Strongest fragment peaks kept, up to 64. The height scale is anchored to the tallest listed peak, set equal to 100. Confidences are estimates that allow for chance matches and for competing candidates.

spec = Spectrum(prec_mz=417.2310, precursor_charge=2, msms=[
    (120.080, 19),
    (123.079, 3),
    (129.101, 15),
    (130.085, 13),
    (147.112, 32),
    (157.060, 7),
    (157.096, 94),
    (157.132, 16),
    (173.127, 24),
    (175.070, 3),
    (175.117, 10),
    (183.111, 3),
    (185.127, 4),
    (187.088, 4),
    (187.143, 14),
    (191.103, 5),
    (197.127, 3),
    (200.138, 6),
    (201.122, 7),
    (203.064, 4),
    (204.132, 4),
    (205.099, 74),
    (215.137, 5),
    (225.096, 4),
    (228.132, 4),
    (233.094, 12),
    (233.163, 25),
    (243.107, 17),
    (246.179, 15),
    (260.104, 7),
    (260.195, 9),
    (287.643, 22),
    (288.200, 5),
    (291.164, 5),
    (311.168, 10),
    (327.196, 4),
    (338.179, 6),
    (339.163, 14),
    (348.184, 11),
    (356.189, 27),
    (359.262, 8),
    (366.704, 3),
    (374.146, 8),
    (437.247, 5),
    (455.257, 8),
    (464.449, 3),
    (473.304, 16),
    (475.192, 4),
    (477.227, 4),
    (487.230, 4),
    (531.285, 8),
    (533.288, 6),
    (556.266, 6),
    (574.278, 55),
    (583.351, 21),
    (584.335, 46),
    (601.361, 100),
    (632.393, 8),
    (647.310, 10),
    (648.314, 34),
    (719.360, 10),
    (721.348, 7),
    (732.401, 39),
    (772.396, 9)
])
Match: TMQNIVK
Confidence: confident, 99%
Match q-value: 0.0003
Stretches of unproven order: none
Assigned peaks:
147.112 → y1 +K
246.179 → y2 +V
359.262 → y3 +I
473.304 → y4 +N
601.361 → y5 +Q
732.401 → y6 +M
366.704 → y6++
233.094 → b2 +TM
475.192 → b4 +QN
129.101 → y1-H2O
130.085 → y1-NH3
584.335 → y5-NH3
205.099 → a2
356.189 → internal QNI
374.146 → internal MQN
455.257 → internal QNIV
487.230 → internal MQNI

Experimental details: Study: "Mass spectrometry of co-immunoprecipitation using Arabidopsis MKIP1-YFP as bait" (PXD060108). The sample analysed here came from Arabidopsis thaliana. The proteins had been digested by trypsin. Instrument | Q Exactive. Note that fragments of known charge are reported as if singly charged.